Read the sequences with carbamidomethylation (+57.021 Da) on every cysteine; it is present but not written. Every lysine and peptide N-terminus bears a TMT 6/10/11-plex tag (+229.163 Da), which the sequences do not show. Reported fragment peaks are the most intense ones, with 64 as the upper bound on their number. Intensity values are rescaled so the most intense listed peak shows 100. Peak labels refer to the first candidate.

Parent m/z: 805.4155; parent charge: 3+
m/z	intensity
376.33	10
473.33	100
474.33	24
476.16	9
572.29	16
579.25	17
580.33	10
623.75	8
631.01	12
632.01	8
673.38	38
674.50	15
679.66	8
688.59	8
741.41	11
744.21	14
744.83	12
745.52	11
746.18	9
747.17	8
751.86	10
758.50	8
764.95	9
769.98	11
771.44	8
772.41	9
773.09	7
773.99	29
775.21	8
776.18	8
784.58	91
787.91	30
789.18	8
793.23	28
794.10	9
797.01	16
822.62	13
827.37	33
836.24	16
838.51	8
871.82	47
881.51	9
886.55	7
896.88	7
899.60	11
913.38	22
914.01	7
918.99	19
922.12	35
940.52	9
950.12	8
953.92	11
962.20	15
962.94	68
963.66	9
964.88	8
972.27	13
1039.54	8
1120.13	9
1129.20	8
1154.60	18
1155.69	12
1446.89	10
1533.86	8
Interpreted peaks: 473.33 -> y2, 962.94 -> b15-18^2+ or b15-17^2+, 871.82 -> b13^2+, 673.38 -> y4, 922.12 -> b14^2+, 793.23 -> b5, 474.33 -> y2 M+1, 1154.60 -> b8, 579.25 -> b3, 836.24 -> b12^2+, 572.29 -> y3, 674.50 -> y4 M+1, 744.21 -> y5, 631.01 -> y9^2+, 1155.69 -> b8 M+1, 376.33 -> y1, 940.52 -> b6, 794.10 -> b5 M+1, 881.51 -> y6, 758.50 -> b11-18^2+, 688.59 -> y10^2+, 1039.54 -> b7
Proposed peptide: SFDVDFVDYESHATVPK (99%)
Modifications: only the fixed ones; Calculated mass: 2413.2207 Da; Error: +1.6 ppm; Intensity explained: 48%; Cleavages seen: 11 of 16; Source protein: Uncharacterized protein (PAPYR_6373, A0ABQ8UFF5); Location: 180-196; Protein's organism: Paratrimastix pyriformis; Residues whose order the peaks leave open: S1-D3, V4-D5, Y9-S11

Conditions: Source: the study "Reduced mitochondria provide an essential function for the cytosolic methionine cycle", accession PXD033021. The sample is from Paratrimastix pyriformis. Experimental condition: material: cells; tmt channels: differential centrifugation subcellular fractions (LOPIT). The protein sample was treated with trypsin for digestion. Data were collected with CID fragmentation on Orbitrap Fusion. Fragment tolerance: 0.5 m/z.